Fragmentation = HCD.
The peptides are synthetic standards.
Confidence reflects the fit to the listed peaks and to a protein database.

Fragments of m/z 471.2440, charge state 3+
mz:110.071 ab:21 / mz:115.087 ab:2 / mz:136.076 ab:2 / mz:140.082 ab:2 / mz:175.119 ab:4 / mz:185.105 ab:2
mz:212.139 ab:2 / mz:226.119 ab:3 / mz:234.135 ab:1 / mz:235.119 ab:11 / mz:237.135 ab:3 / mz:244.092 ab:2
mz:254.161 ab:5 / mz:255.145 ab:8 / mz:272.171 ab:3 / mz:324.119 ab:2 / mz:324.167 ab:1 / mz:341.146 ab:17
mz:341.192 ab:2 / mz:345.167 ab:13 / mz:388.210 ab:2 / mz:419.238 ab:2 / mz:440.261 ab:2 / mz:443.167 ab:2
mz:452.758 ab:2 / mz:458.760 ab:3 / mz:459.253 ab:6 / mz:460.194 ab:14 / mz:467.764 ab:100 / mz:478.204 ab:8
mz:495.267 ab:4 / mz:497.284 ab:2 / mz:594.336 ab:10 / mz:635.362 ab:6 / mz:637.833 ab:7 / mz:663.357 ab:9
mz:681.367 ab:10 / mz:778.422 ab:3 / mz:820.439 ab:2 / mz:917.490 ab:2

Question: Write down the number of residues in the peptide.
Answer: 13 amino acid residues.

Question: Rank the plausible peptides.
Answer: HPQDPRSPGPAPR, probability 99%

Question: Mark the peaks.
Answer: 110.071 -> imm(H) | 175.119 -> y1+ | 226.119 -> int(PQ) | 235.119 -> b2+ | 244.092 -> int(QD) | 254.161 -> y2-H2O+ | 255.145 -> y2-NH3+ | 272.171 -> y2+ | 341.146 -> int(PQD) | 341.192 -> int(PRS) | 345.167 -> b3-H2O+ | 419.238 -> y8++ | 440.261 -> y4+ | 458.760 -> y9-H2O++ | 459.253 -> y9-NH3++ | 460.194 -> b4-H2O+ | 467.764 -> y9++ | 478.204 -> b4+ | 495.267 -> int(PRSPG) | 497.284 -> y5+ | 594.336 -> y6+ | 637.833 -> y12++ | 663.357 -> y7-H2O+ | 681.367 -> y7+ | 820.439 -> y8-NH3+ | 917.490 -> y9-NH3+